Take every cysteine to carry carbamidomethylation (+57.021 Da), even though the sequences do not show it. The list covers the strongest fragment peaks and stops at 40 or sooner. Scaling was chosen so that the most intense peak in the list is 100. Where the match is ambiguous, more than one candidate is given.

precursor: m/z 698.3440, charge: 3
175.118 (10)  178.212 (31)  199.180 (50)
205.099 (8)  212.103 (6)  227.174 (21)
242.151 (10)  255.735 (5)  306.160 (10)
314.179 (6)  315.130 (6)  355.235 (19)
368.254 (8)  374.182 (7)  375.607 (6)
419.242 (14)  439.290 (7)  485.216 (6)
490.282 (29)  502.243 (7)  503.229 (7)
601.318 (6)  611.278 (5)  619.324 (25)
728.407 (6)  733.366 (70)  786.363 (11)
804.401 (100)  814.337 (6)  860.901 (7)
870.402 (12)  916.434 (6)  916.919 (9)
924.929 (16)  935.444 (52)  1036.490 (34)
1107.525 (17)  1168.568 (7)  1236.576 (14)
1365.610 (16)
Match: LLQMK(gg)EEATMANEALMR (prob. 99%)
Calculated monoisotopic mass: 2092.0115 Da; Species: Homo sapiens; Precursor neutral mass: 2092.010 Da; Residues the ladder does not order: M4-K5
Marked peaks: 804.401: y7 | 733.366: y6 | 935.444: y8 | 199.180: a2 | 1036.490: y9 | 490.282: y4 | 619.324: y5 | 227.174: b2 | 355.235: b3 | 1107.525: y10 | 924.929: y15-H2O^2+ | 1365.610: y12 | 1236.576: y11 | 419.242: y3 | 306.160: y2 | 242.151: int. LQ | 175.118: y1 | 503.229: int. MK(gg)E | 374.182: int. MK(gg) | 502.243: int. QMK(gg) | 860.901: y14-H2O^2+ | 485.216: int. MK(gg)E-H2O | 601.318: y5-H2O | 315.130: int. ANE | 728.407: b5

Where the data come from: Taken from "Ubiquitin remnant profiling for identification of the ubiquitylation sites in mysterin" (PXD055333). Species: Homo sapiens. Recorded for this sample: strain: HEK293T; material: cells; genotype: mysterin RING finger mutant (H4014N) overexpression; extract: K-ε-GG ubiquitin remnant peptide enrichment. Enzyme used for proteolysis: trypsin. Run on Orbitrap Fusion Lumos, fragmented with HCD.